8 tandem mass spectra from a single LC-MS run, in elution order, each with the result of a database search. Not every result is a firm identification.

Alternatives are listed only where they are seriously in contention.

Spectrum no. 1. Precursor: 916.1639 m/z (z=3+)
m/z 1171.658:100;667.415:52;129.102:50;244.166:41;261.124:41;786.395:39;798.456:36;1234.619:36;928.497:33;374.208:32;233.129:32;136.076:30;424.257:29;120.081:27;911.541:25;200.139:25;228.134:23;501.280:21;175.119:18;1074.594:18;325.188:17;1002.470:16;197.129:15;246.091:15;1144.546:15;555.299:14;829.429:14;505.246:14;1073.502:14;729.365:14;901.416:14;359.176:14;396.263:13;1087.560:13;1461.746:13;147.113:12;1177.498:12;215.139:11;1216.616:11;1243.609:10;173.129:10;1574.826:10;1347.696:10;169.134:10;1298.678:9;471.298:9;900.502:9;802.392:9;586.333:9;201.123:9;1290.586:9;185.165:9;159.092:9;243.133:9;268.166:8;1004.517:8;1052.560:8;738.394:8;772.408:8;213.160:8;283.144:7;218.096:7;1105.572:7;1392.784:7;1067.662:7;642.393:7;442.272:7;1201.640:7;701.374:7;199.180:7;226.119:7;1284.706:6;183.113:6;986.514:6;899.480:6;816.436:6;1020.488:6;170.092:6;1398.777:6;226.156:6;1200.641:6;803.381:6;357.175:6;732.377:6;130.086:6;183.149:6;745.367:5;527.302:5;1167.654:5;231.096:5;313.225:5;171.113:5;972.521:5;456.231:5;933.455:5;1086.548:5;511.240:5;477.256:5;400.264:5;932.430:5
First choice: AKIELSSSTSTEINLPYIMPVAGVPK picked at isotope +1, confident
Modifications: none; Bond coverage: 18 of 25; Neutral mass: 2745.470 Da (M+1 peak)
Peak assignments: y11 at 1171.658, y7 at 667.415, y1-H2O at 129.102, y2 at 244.166, y8 at 798.456, b12 at 1234.619, int. LPY at 374.208, imm(Y) at 136.076, b4-H2O at 424.257, y9 at 911.541, b2 at 200.139, int. VAG at 228.134, y10 at 1074.594, int. NLP at 325.188, int. PYIM at 505.246, b11-H2O at 1087.560, b14 at 1461.746, y1 at 147.113, b12-H2O at 1216.616, b15 at 1574.826, b13 at 1347.696, y5 at 471.298, y11^2+ at 586.333, int. PVA at 268.166, b10 at 1004.517, y20^2+ at 1052.560, b11 at 1105.572, b6 at 642.393, b4 at 442.272, int. PYIMPV at 701.374, b2-NH3 at 183.113, b10-H2O at 986.514, b9-H2O at 899.480, b8 at 816.436, y13 at 1398.777, y2-H2O at 226.156, int. EIN at 357.175, y1-NH3 at 130.086, b3 at 313.225

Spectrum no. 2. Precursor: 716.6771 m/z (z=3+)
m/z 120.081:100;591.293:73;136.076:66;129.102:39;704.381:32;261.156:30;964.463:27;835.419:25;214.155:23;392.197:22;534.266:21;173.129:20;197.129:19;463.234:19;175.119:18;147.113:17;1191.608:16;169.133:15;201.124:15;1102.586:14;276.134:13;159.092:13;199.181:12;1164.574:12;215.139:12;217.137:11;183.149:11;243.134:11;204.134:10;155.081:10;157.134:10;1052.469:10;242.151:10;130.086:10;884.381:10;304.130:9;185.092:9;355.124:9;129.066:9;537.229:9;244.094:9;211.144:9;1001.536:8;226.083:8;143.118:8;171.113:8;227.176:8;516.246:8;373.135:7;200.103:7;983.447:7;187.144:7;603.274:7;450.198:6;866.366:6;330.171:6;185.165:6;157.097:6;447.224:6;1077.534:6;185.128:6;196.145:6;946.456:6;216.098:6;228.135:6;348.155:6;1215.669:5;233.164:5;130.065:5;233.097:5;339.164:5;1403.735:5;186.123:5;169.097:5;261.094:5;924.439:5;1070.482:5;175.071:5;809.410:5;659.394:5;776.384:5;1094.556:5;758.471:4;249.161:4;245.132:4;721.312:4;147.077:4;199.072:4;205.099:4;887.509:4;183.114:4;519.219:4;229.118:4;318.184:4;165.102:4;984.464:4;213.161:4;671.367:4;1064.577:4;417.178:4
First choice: SSFQSPSYVSIEMIGAAMGGK picked at isotope +1, confident
Modifications: none; Bond coverage: 17 of 20; Neutral mass: 2147.009 Da (M+1 peak)
Peak assignments: imm(F) at 120.081, y7 at 591.293, imm(Y) at 136.076, y1-H2O at 129.102, y8 at 704.381, y3 at 261.156, y10 at 964.463, y9 at 835.419, y4 at 392.197, y6 at 534.266, int. SI-CO at 173.129, y5 at 463.234, y1 at 147.113, int. SI at 201.124, int. FQ at 276.134, y12 at 1164.574, int. IE-CO at 215.139, int. MI-CO at 217.137, int. IE at 243.134, y2 at 204.134, b10-H2O at 1052.469, int. IGA at 242.151, y1-NH3 at 130.086, b8 at 884.381, b3-H2O at 304.130, int. SP at 185.092, int. GA at 129.066, b5 at 537.229, int. IG-CO at 143.118, int. IG at 171.113, int. GAA at 200.103, b9 at 983.447, b4 at 450.198, b8-H2O at 866.366, int. SP-CO at 157.097, int. PSYV at 447.224, y11 at 1077.534, y10-H2O at 946.456, int. QS at 216.098, int. PSY at 348.155, y2-H2O at 186.123, b10 at 1070.482, b2 at 175.071, int. MI at 245.132, b7 at 721.312, a2 at 147.077, int. SI-H2O at 183.114, b5-H2O at 519.219

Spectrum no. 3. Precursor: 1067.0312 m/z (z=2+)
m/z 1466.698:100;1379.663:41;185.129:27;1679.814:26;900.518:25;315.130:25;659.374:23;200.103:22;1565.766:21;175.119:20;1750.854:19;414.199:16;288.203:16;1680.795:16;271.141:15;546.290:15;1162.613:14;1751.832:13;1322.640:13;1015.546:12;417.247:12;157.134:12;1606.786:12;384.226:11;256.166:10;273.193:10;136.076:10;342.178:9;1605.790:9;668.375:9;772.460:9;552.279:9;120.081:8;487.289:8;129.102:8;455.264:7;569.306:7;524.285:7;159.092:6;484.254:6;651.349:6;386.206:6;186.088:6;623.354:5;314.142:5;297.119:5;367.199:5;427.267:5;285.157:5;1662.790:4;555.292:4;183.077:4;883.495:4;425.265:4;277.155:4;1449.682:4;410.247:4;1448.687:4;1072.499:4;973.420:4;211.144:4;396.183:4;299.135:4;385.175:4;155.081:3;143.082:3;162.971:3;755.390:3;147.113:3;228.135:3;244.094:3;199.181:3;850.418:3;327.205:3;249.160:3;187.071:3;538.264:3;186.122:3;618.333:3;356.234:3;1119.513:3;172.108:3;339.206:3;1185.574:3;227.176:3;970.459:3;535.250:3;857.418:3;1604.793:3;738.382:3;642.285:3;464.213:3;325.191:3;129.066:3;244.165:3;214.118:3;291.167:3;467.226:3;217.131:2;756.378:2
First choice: ADQVIPGWTEALTMMPVGSK picked at isotope +2, leaning
Neutral mass: 2132.048 Da (M+2 peak)
Peak assignments: b3 at 315.130, b4 at 414.199, y15 2nd isotope at 1606.786, y15 isotope at 1605.790, y5 at 487.289, y1-H2O at 129.102, imm(W) at 159.092, a4 at 386.206, b3-H2O at 297.119, y1 at 147.113, y8 at 850.418, b2 at 187.071, y6 at 618.333, y15 at 1604.793, y3 at 291.167

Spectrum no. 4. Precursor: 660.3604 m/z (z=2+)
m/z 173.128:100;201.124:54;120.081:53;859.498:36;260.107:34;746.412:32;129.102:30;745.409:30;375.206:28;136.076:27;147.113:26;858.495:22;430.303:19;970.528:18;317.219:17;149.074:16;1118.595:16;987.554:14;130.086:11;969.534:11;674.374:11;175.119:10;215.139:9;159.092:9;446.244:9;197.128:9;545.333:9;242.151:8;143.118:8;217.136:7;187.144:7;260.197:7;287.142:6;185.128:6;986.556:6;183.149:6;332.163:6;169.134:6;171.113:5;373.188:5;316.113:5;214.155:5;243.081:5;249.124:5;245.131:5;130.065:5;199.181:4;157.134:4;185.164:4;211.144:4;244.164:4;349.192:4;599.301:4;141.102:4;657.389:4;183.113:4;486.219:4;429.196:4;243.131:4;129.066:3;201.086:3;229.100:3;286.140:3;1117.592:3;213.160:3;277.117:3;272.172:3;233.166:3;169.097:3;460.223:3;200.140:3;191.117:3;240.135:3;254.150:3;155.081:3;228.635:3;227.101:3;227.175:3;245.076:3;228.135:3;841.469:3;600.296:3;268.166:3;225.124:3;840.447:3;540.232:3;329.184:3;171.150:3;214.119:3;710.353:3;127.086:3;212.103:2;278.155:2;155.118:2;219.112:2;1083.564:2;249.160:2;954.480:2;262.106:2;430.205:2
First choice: SLMQLAEDLGIK picked at isotope +2, confident
Modifications: none; Bond coverage: 10 of 11; Neutral mass: 1318.706 Da (M+2 peak)
Peak assignments: a2 at 173.128, b2 at 201.124, y8 isotope at 859.498, y7 isotope at 746.412, y1-H2O at 129.102, y7 at 745.409, y1 at 147.113, y8 at 858.495, y4 at 430.303, y9-NH3 isotope at 970.528, y3 at 317.219, y10 isotope at 1118.595, y9 isotope at 987.554, y1-NH3 at 130.086, y9-NH3 at 969.534, y6 at 674.374, y5 at 545.333, y2 at 260.197, y9 at 986.556, b3 at 332.163, int. LMQ at 373.188, int. AED at 316.113, b2-H2O at 183.113, int. LAED at 429.196, int. DLG at 286.140, y10 at 1117.592, b4 at 460.223, y8-NH3 at 841.469

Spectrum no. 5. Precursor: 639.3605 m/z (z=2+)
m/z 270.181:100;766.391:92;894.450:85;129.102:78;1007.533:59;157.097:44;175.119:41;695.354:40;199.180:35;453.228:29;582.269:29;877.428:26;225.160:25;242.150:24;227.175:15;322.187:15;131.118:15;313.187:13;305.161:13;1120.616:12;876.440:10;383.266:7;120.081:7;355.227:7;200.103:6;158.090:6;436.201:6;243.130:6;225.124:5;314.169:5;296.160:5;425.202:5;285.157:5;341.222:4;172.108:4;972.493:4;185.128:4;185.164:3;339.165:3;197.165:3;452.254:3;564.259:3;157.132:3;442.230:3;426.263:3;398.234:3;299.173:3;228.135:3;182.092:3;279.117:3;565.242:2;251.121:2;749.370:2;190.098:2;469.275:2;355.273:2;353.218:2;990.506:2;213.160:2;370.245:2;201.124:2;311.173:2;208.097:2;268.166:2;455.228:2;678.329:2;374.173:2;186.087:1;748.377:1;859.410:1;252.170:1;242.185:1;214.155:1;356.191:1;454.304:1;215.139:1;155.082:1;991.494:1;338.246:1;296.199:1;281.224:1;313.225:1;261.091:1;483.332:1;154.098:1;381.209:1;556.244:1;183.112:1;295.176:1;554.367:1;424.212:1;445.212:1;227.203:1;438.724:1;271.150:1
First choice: GVILQALEMFR picked at isotope +1, confident
Modifications: none; Bond coverage: 9 of 10; Neutral mass: 1276.706 Da (M+1 peak)
Peak assignments: b3 at 270.181, y6 at 766.391, y7 at 894.450, a2 at 129.102, y8 at 1007.533, b2 at 157.097, y1 at 175.119, y5 at 695.354, int. IL-CO at 199.180, y3 at 453.228, y4 at 582.269, y7-NH3 at 877.428, int. LQ at 242.150, int. IL at 227.175, y2 at 322.187, int. LQA at 313.187, y2-NH3 at 305.161, y9 at 1120.616, y7-H2O at 876.440, b4 at 383.266, imm(F) at 120.081, int. QA at 200.103, y1-NH3 at 158.090, y3-NH3 at 436.201, int. ALE at 314.169, int. ALE-H2O at 296.160, int. QA-CO at 172.108, int. AL at 185.128, int. VI-CO at 185.164, y4-H2O at 564.259, int. AL-CO at 157.132, int. QALE at 442.230, int. MF at 279.117, y4-NH3 at 565.242, int. MF-CO at 251.121, y6-NH3 at 749.370, a4 at 355.273, y8-NH3 at 990.506, int. VI at 213.160, y5-NH3 at 678.329, int. LEM at 374.173, y6-H2O at 748.377, b3-H2O at 252.170, a3 at 242.185, int. LQ-CO at 214.155, int. VILQ at 454.304, int. EM at 261.091, int. ALEM at 445.212, y7-H2O^2+ at 438.724

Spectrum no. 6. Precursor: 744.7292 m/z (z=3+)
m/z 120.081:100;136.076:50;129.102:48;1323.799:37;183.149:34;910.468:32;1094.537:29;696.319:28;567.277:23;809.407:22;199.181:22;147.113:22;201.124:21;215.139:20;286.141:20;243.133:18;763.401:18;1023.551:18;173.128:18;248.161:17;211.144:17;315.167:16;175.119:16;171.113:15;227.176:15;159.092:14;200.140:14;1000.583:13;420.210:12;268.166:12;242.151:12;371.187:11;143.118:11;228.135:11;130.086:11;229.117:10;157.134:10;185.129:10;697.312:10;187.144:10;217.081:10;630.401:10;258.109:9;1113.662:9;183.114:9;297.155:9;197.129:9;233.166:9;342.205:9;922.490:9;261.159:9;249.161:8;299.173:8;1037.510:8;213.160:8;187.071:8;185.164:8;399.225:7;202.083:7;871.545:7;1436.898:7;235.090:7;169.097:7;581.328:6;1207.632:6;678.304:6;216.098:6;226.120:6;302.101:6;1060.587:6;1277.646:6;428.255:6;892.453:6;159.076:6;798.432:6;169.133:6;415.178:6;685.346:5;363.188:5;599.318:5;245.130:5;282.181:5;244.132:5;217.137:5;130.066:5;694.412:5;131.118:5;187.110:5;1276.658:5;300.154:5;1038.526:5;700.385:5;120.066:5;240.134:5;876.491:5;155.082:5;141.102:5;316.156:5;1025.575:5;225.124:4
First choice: ISDKTAFFLLGDLIEFGDTK picked at isotope +2, confident
Modifications: none; Bond coverage: 14 of 19; Neutral mass: 2231.166 Da (M+2 peak)
Peak assignments: imm(F) at 120.081, y1-H2O at 129.102, b8 at 910.468, y10 at 1094.537, y6 at 696.319, y5 at 567.277, y7 at 809.407, y1 at 147.113, b2 at 201.124, int. LGD at 286.141, b7 at 763.401, b9 at 1023.551, a2 at 173.128, y2 at 248.161, y4 at 420.210, y1-NH3 at 130.086, b2-H2O at 183.114, int. DLI at 342.205, y8 at 922.490, y9 at 1037.510, int. LLGD at 399.225, y11 at 1207.632, y6-H2O at 678.304, b8-H2O at 892.453, y3 at 363.188, b6-NH3^2+ at 300.154

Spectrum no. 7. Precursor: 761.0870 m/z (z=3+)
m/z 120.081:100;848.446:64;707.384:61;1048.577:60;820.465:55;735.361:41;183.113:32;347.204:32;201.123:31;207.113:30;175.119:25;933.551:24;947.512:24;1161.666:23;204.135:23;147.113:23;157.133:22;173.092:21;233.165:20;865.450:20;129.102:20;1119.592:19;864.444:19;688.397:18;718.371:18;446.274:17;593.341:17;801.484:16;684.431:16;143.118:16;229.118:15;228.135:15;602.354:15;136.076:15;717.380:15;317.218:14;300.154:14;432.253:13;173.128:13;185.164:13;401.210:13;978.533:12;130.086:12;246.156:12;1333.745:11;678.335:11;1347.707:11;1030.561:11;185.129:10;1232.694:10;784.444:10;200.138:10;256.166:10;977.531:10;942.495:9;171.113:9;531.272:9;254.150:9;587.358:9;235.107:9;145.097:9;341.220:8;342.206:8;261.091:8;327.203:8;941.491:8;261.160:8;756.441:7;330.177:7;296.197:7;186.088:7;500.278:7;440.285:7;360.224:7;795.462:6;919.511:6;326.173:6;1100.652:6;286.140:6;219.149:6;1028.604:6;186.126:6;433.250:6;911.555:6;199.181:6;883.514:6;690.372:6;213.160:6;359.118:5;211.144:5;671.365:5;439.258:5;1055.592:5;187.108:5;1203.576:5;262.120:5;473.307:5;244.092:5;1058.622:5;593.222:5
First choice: RQM[Oxidation]VFGIVTAIDLLNFVTAR picked at isotope +1, confident
Modifications: oxidation on M3; Bond coverage: 15 of 19; Neutral mass: 2280.239 Da (M+1 peak)
Peak assignments: imm(F) at 120.081, b7 at 848.446, y6 at 707.384, y7 at 820.465, b6 at 735.361, int. VT-H2O at 183.113, y3 at 347.204, int. VT at 201.123, y1 at 175.119, y8 at 933.551, b8 at 947.512, y10 at 1161.666, int. AI-CO at 157.133, int. TA at 173.092, b10 at 1119.592, y4 at 446.274, y5 at 593.341, int. GI-CO at 143.118, int. ID at 229.118, int. LN at 228.135, int. AID at 300.154, int. VT-CO at 173.128, int. IV-CO at 185.164, y2 at 246.156, y12 at 1333.745, b5 at 678.335, b12 at 1347.707, b9-H2O at 1030.561, int. AI at 185.129, b11 at 1232.694, b7-CH4SO at 784.444, int. LN-CO at 200.138, int. GI at 171.113, b4 at 531.272, int. TA-CO at 145.097, int. LLN at 341.220, y3-NH3 at 330.177, b8-CH4SO at 883.514, int. IV at 213.160, b6-CH4SO at 671.365, int. NF at 262.120

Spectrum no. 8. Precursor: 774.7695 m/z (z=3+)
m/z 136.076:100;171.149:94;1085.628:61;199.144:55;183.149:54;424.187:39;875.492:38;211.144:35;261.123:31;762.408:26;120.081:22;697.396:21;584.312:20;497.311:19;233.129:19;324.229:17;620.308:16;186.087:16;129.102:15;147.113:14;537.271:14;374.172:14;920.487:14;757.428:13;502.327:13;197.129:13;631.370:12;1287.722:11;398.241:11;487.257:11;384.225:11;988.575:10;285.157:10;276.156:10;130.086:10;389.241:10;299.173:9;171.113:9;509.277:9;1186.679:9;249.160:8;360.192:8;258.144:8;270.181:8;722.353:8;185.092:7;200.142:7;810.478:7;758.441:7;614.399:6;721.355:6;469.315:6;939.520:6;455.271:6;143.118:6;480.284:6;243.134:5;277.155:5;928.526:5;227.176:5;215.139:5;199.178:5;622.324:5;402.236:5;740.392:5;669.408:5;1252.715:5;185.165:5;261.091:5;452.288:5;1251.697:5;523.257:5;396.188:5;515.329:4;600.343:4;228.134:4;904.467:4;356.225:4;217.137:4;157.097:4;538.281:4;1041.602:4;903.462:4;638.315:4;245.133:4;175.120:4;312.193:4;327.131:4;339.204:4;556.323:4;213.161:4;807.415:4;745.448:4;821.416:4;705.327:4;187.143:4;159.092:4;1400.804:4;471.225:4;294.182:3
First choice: VVANLPYYITTPIIMELLEK picked at isotope +2, confident
Modifications: none; Bond coverage: 17 of 19; Neutral mass: 2321.287 Da (M+2 peak)
Peak assignments: imm(Y) at 136.076, a2 at 171.149, y9 at 1085.628, b2 at 199.144, int. LP-CO at 183.149, int. PYY at 424.187, y7 at 875.492, int. LP at 211.144, int. PY at 261.123, y6 at 762.408, int. PIIMEL at 697.396, int. PIIME at 584.312, b5 at 497.311, int. PY-CO at 233.129, int. PII at 324.229, int. AN at 186.087, y1-H2O at 129.102, y1 at 147.113, int. LPYY at 537.271, int. IME at 374.172, b8 at 920.487, b7 at 757.428, y4 at 502.327, int. IT-H2O at 197.129, y5 at 631.370, y11 at 1287.722, int. VANL at 398.241, int. IIME at 487.257, b4 at 384.225, y8 at 988.575, int. VAN at 285.157, y2 at 276.156, y1-NH3 at 130.086, y3 at 389.241, int. ANL at 299.173, int. VA at 171.113, y10 at 1186.679, int. YI-CO at 249.160, y2-H2O at 258.144, b3 at 270.181, a5 at 469.315, int. PIIM at 455.271, int. VA-CO at 143.118, b5-NH3 at 480.284, int. EL at 243.134, int. YI at 277.155, int. II at 227.176, int. IT at 215.139, b7-NH3 at 740.392, int. ME at 261.091, int. NL at 228.134, b8-NH3 isotope at 904.467, int. IM-CO at 217.137, b8-NH3 at 903.462, int. PYYIT at 638.315, int. IM at 245.133, int. TPI at 312.193, int. IT-CO at 187.143, y12 at 1400.804, int. TPI-H2O at 294.182

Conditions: Digestion was done with trypsin. How were the spectra acquired? On Q Exactive HF, using HCD.